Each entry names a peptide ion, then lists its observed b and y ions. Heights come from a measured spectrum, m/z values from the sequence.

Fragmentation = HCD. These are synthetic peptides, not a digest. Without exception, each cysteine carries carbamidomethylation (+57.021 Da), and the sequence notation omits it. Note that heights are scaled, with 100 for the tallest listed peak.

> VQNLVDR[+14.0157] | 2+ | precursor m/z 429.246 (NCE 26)
• 189.135 (10) "y1+"
• 228.134 (33) "b2+"
• 304.162 (10) "y2+"
• 342.177 (8) "b3+"
• 379.711 (6) "y6++"
• 403.230 (20) "y3+"
• 455.261 (2) "b4+"
• 516.314 (15) "y4+"
• 630.357 (100) "y5+"
• 758.416 (8) "y6+"

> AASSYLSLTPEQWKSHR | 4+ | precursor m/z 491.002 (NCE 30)
• 143.081 (11) "b2+"
• 175.119 (7) "y1+"
• 230.114 (2) "b3+"
• 312.178 (2) "y2+"
• 317.146 (1) "b4+"
• 356.518 (12) "y8+++"
• 390.200 (4) "y9+++"
• 399.210 (8) "y3+"
• 421.225 (3) "y6++"
• 480.209 (5) "b5+"
• 485.746 (6) "y7++"
• 527.305 (5) "y4+"
• 534.273 (100) "y8++"
• 584.797 (45) "y9++"
• 641.339 (9) "y10++"
• 680.325 (2) "b7+"
• 684.855 (23) "y11++"
• 713.384 (5) "y5+"
• 741.397 (4) "y12++"
• 822.928 (1) "y13++"
• 841.443 (4) "y6+"
• 970.485 (2) "y7+"
• 1067.538 (5) "y8+"

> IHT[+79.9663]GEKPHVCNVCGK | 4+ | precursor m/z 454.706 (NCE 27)
• 147.113 (9) "y1+"
• 204.134 (10) "y2+"
• 232.120 (6) "y4++"
• 251.150 (29) "b2+"
• 327.483 (2) "b8+++"
• 364.165 (44) "y3+"
• 369.157 (3) "y6++"
• 413.850 (6) "b10+++"
• 418.691 (12) "y7++"
• 451.864 (3) "b11+++"
• 462.220 (3) "y12+++"
• 463.233 (13) "y4+"
• 487.221 (4) "y8++"
• 490.721 (25) "b8++"
• 540.255 (7) "b9++"
• 568.245 (100) "y14+++"
• 577.276 (18) "y5+"
• 599.795 (6) "y10++"
• 620.271 (6) "b10++"
• 677.292 (12) "b11++"
• 692.827 (6) "y12++"
• 726.826 (4) "b12++"
• 737.307 (21) "y6+"
• 836.375 (5) "y7+"

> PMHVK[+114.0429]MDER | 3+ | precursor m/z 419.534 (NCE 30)
• 175.119 (18) "y1+"
• 183.583 (2) "b3++"
• 229.101 (3) "b2+"
• 304.162 (100) "y2+"
• 354.187 (5) "b5++"
• 366.159 (39) "b3+"
• 396.687 (4) "y5++"
• 419.188 (27) "y3+"
• 446.221 (3) "y6++"
• 465.228 (13) "b4+"
• 477.220 (2) "b7++"
• 514.751 (16) "y7++"
• 550.229 (51) "y4+"
• 580.271 (17) "y8++"
• 707.366 (2) "b5+"
• 792.367 (23) "y5+"
• 891.435 (15) "y6+"
• 1028.494 (2) "y7+"

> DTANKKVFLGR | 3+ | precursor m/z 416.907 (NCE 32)
• 175.119 (30) "y1+"
• 217.082 (15) "b2+"
• 232.140 (23) "y2+"
• 246.650 (2) "y4++"
• 345.224 (50) "y3+"
• 360.232 (4) "y6++"
• 379.214 (4) "b7++"
• 402.162 (2) "b4+"
• 424.279 (12) "y7++"
• 481.301 (19) "y8++"
• 492.293 (100) "y4+"
• 516.819 (39) "y9++"
• 530.257 (2) "b5+"
• 567.343 (8) "y10++"
• 591.361 (66) "y5+"
• 658.352 (6) "b6+"
• 719.456 (47) "y6+"
• 757.420 (2) "b7+"
• 847.551 (6) "y7+"

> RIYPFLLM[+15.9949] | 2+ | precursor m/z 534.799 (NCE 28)
• 166.053 (95) "y1+"
• 265.658 (4) "b4++"
• 270.192 (2) "b2+"
• 279.137 (54) "y2+"
• 339.192 (1) "b5++"
• 392.221 (4) "y3+"
• 395.734 (2) "b6++"
• 433.256 (18) "b3+"
• 530.309 (2) "b4+"
• 636.343 (9) "y5+"
• 677.377 (36) "b5+"
• 790.461 (100) "b6+"
• 903.545 (78) "b7+"

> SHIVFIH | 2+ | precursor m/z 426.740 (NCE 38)
• 156.077 (100) "y1+"
• 225.098 (81) "b2+"
• 269.161 (20) "y2+"
• 338.182 (28) "b3+"
• 383.224 (7) "y6++"
• 416.229 (11) "y3+"
• 437.251 (17) "b4+"
• 515.298 (10) "y4+"
• 584.319 (7) "b5+"
• 628.382 (7) "y5+"

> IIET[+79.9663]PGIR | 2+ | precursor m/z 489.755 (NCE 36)
• 175.119 (15) "y1+"
• 221.642 (4) "y4++"
• 227.175 (12) "b2+"
• 288.203 (3) "y2+"
• 345.224 (6) "y3+"
• 442.277 (100) "y4+"
• 623.291 (1) "y5+"
• 752.334 (6) "y6+"
• 865.418 (5) "y7+"

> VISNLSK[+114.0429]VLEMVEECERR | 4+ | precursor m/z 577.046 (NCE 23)
• 213.160 (13) "b2+"
• 414.235 (1) "b4+"
• 439.693 (1) "y6++"
• 450.876 (2) "y10+++"
• 489.227 (3) "y7++"
• 527.319 (3) "b5+"
• 534.824 (1) "b9++"
• 554.747 (8) "y8++"
• 564.612 (2) "y12+++"
• 593.622 (4) "y13+++"
• 619.269 (18) "y9++"
• 631.317 (2) "y14+++"
• 669.331 (3) "y15+++"
• 675.811 (18) "y10++"
• 698.342 (100) "y16+++"
• 725.345 (8) "y11++"
• 736.037 (13) "y17+++"
• 846.414 (1) "y12++"
• 856.489 (2) "b7+"
• 889.930 (4) "y13++"
• 946.472 (2) "y14++"
• 955.557 (2) "b8+"

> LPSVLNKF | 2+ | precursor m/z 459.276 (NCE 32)
• 166.086 (51) "y1+"
• 211.144 (19) "b2+"
• 294.181 (42) "y2+"
• 397.245 (25) "b4+"
• 402.734 (100) "y7++"
• 408.224 (17) "y3+"
• 521.308 (32) "y4+"
• 620.377 (18) "y5+"
• 707.409 (65) "y6+"
• 804.461 (36) "y7+"

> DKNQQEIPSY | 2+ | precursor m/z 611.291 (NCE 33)
• 182.081 (13) "y1+"
• 244.129 (4) "b2+"
• 269.113 (25) "y2+"
• 358.172 (4) "b3+"
• 366.166 (100) "y3+"
• 372.170 (3) "b6++"
• 477.238 (3) "b8++"
• 479.250 (4) "y4+"
• 486.231 (6) "b4+"
• 614.289 (6) "b5+"
• 743.332 (19) "b6+"
• 856.416 (28) "b7+"
• 1040.501 (2) "b9+"

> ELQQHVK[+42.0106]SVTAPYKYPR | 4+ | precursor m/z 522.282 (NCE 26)
• 243.134 (12) "b2+"
• 412.227 (47) "y6++"
• 435.235 (13) "y3+"
• 447.745 (19) "y7++"
• 451.250 (5) "y11+++"
• 484.273 (14) "y12+++"
• 498.269 (32) "y8++"
• 529.960 (100) "y13+++"
• 547.803 (15) "y9++"
• 563.330 (5) "y4+"
• 572.646 (69) "y14+++"
• 591.319 (97) "y10++"
• 615.332 (64) "y15+++"
• 653.027 (19) "y16+++"
• 676.372 (43) "y11++"
• 725.906 (19) "y12++"
• 726.393 (20) "y5+"
• 735.378 (5) "b6+"
• 794.436 (4) "y13++"
• 823.446 (32) "y6+"
• 894.483 (4) "y7+"
• 995.531 (5) "y8+"